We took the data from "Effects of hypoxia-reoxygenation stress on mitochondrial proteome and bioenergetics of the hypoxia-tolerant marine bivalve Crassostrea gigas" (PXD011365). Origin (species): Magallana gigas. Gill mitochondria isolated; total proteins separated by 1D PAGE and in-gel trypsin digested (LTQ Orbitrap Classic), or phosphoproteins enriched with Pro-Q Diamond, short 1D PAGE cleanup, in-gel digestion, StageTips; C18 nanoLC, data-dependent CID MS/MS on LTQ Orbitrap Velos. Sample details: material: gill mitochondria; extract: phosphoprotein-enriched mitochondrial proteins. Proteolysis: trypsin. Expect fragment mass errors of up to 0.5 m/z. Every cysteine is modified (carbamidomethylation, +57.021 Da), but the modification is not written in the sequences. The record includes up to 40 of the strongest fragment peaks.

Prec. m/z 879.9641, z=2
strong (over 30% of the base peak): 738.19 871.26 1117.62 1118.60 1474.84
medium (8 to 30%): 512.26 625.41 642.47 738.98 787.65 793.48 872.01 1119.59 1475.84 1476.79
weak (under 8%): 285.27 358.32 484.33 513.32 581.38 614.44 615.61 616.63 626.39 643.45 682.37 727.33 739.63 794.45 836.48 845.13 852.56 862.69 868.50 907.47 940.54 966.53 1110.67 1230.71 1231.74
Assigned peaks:
581.38: y_5+
793.48: y_7+ +PD
907.47: y_8+ +N
1117.62: y_10+ +PL
1230.71: y_11+ +L
1474.84: y_13+ +PF
738.19: y_13++
787.65: y_14++ +V
285.27: b_3+ +QGV
642.47: b_6+ +PFL
739.63: b_7+ +P
852.56: b_8+ +L
966.53: b_9+ +N
512.26: b_5-NH3+
625.41: b_6-NH3+
614.44: a_6+
871.26: prec-H2O++
513.32: b_5-NH3+ isotope
626.39: b_6-NH3+ isotope
643.45: b_6+ isotope
794.45: y_7+ isotope
1118.60: y_10+ isotope
1231.74: y_11+ isotope
1475.84: y_13+ isotope
Rank 1: QGVPFLPLNPDFSATR [99%]
Mods: none | Chemical formula: C81H123N21O23 | Calculated mass: 1757.9101 Da | Precursor mass error: +2.0 ppm | Share of listed intensity explained: 83% | Bond coverage: 8 of 15 | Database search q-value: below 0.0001 | Residues the ladder does not order: Q1-G2, P4-F5, P10-D11, F12-R16